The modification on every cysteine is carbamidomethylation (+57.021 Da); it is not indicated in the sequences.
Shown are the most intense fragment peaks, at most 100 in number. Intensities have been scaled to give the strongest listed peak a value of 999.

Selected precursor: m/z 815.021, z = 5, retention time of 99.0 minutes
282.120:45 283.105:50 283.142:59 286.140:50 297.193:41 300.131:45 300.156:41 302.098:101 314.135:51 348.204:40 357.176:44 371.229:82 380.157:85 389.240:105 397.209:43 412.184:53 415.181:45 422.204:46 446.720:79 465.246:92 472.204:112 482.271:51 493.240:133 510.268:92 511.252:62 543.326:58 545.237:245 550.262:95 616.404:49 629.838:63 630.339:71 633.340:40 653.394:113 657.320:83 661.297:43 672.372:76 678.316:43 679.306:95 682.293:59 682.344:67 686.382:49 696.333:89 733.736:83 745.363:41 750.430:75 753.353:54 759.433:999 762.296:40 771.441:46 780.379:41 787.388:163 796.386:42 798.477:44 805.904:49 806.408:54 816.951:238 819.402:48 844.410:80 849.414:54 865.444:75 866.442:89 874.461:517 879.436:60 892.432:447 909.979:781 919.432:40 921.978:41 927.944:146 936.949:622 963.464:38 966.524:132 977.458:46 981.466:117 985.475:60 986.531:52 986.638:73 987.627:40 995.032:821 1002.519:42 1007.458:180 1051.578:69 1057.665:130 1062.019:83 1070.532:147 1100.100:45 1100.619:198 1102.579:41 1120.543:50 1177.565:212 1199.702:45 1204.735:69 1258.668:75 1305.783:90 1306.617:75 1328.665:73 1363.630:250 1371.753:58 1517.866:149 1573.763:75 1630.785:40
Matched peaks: 389.240 is y3+ | 616.404 is y5+ | 1057.665 is y9+ | 1204.735 is y10+ | 1305.783 is y11+ | 653.394 is y11++ | 1517.866 is y13+ | 759.433 is y13++ | 816.951 is y14++ | 874.461 is y15++ | 909.979 is y16++ | 966.524 is y17++ | 995.032 is y18++ | 1051.578 is y19++ | 1100.100 is y20++ | 733.736 is y20+++ | 300.131 is b4+ | 510.268 is b6+ | 696.333 is b8+ | 753.353 is b9+ | 866.442 is b10+ | 981.466 is b11+ | 1328.665 is b14+ | 805.904 is b18++ | 879.436 is b19++ | 936.949 is b20++ | 985.475 is b21++ | 1070.532 is b23++ | 371.229 is y3-H2O+ | 750.430 is y13-H2O++ | 282.120 is b4-H2O+ | 283.105 is b4-NH3+ | 380.157 is b5-NH3+ | 493.240 is b6-NH3+ | 550.262 is b7-NH3+ | 678.316 is b8-H2O+ | 679.306 is b8-NH3+ | 849.414 is b10-NH3+ | 963.464 is b11-H2O+ | 927.944 is b20-H2O++ | 1062.019 is b23-NH3++ | 482.271 is a6+ | 283.142 is int PGGA | 286.140 is int GLD | 300.156 is int LGE | 302.098 is int ADD | 314.135 is int PDT | 348.204 is int PLH | 357.176 is int LGEG | 397.209 is int PLGE | 415.181 is int EGLD | 545.237 is int PGGAFD | 806.408 is b18++ isotope
Best match: ANGGPLGEGLDPLHPGGAFDPLGLADDPDTFAELKVKEIK - 99%
Mods: none
Elemental formula: C183H284N46O59
Calculated mass: 4070.0637 Da
Observed mass: 4070.069 Da

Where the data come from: Taxon: Chlamydomonas reinhardtii. The study examines how the LHC-like protein LHL4, induced by UV-B and blue light photoreceptor signalling in Chlamydomonas reinhardtii, protects photosystem II under light stress. Crosslinking mass spectrometry was applied to LHL4-containing blue native gel bands from thylakoids to map its interaction with monomeric photosystem II core complexes. Digestion was done with trypsin. Instrument | Orbitrap Exploris 480.